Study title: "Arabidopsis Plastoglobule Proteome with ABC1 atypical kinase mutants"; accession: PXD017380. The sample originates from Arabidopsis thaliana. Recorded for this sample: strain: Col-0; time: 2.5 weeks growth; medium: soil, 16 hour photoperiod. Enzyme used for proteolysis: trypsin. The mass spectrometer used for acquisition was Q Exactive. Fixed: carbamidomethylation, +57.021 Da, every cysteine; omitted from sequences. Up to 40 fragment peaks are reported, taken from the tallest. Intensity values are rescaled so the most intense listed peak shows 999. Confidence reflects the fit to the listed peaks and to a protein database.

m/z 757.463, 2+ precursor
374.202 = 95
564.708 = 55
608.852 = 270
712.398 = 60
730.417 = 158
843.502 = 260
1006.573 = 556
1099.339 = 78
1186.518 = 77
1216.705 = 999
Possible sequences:
1. ALLPLYLNSQILR [90%]
Calculated mass: 1512.9028 Da
Matched intensity: 88%
Bond coverage: 4 of 12
Neutral mass: 1512.911 Da
Specificity: one end was not made by the enzyme
Explained peaks:
374.202 = 95 (?)
564.708 = 55 (?)
608.852 = 270 (y10++)
712.398 = 60 (y6-H2O+)
730.417 = 158 (y6+)
843.502 = 260 (y7+)
1006.573 = 556 (y8+)
1099.339 = 78 (?)
1186.518 = 77 (?)
1216.705 = 999 (y10+)